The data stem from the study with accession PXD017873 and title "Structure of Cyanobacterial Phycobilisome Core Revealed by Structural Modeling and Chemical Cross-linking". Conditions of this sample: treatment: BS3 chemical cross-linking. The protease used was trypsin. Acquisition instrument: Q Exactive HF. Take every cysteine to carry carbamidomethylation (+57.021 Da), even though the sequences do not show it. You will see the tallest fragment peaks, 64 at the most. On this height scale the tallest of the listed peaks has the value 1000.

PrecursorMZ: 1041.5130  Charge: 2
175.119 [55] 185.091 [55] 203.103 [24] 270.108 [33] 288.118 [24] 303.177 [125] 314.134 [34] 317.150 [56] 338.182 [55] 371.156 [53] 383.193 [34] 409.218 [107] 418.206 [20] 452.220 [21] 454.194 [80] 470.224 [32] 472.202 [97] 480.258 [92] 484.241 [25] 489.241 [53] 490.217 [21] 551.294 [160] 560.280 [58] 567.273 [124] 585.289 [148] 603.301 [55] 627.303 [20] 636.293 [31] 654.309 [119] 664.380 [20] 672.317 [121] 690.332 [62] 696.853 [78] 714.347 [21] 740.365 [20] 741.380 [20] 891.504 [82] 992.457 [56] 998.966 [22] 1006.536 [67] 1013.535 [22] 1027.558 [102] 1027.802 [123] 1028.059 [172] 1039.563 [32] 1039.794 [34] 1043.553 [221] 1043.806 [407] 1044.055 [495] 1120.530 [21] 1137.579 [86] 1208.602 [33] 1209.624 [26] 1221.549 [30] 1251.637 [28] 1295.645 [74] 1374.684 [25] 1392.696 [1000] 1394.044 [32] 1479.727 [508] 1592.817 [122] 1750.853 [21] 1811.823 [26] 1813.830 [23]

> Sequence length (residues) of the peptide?
Residues: 20.

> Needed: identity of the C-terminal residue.
Arginine, i.e. R.

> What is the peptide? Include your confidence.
{"TTEGTLSPSAMDNLIAAAYR": "near certain, 99%"}

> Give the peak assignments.
y1 175.119 | b2-H2O 185.091 | b2 203.103 | internal-TEG-H2O 270.108 | internal-TEG 288.118 | b3-H2O 314.134 | y2 338.182 | b4-H2O 371.156 | y3 409.218 | b5-H2O 472.202 | y4 480.258 | b5 490.217 | y5 551.294 | y10-H2O^2+ 560.280 | b6-H2O 585.289 | b6 603.301 | y6 664.380 | b7-H2O 672.317 | b7 690.332 | y13^2+ 696.853 | y14^2+ 740.365 | y8 891.504 | y9 1006.536 | y10-NH3 1120.530 | y10 1137.579 | y11 1208.602 | y12 1295.645 | y13-H2O 1374.684 | y13 1392.696 | y14 1479.727 | y15 1592.817